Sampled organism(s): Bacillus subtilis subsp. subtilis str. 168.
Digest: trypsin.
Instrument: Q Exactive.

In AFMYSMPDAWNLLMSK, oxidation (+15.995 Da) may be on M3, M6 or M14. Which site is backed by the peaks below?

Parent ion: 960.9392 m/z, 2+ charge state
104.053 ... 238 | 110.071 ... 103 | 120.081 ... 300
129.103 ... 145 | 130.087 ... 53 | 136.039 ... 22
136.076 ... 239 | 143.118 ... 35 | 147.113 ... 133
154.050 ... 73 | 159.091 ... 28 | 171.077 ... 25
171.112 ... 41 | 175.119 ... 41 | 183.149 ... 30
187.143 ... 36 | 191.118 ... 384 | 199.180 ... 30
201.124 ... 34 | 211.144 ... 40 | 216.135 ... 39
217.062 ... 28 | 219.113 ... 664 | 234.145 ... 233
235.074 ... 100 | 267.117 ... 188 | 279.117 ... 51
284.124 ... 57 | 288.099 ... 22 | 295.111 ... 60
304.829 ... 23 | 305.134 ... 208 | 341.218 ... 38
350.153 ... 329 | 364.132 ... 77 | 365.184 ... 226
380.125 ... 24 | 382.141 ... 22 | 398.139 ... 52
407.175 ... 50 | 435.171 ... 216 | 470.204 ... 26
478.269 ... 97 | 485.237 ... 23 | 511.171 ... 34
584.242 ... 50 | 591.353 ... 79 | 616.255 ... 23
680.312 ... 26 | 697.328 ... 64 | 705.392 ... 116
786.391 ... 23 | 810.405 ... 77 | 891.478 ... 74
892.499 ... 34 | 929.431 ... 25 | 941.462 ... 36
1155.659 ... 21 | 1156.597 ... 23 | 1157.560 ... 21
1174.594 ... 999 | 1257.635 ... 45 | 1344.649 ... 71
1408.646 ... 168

Judged by b3+ at 350.153 and y12+ at 1408.646, the fit is to M6 and not to M3. y3+ at 365.184, y6+ at 705.392 and y10+ at 1174.594 can be explained by M6 but not by M14. Assigned site M6: AFMYSM[+15.9949]PDAWNLLMSK.

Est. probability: 99%
Marked peaks:
y1+: 147.113
y2+: 234.145
y3+: 365.184
y4+: 478.269
y5+: 591.353
y6+: 705.392
y7+: 891.478
y10+: 1174.594
y12+: 1408.646
b2+: 219.113
b3+: 350.153
y1-H2O+: 129.103
y1-NH3+: 130.087
y2-H2O+: 216.135
y10-NH3+: 1157.560
y11-CH4SO+: 1257.635
a2+: 191.118
internal SM[+15.9949]: 235.074
internal MY-CO: 267.117
internal FM: 279.117
internal PDA: 284.124
internal MY: 295.111
internal NLL: 341.218
internal MYS-H2O: 364.132
internal YSM[+15.9949]-H2O: 380.125
internal MYS: 382.141
internal YSM[+15.9949]: 398.139
internal PDAW: 470.204
internal PDAWN: 584.242
internal PDAWNL: 697.328
immonium M: 104.053
immonium F: 120.081
immonium Y: 136.076
immonium W: 159.091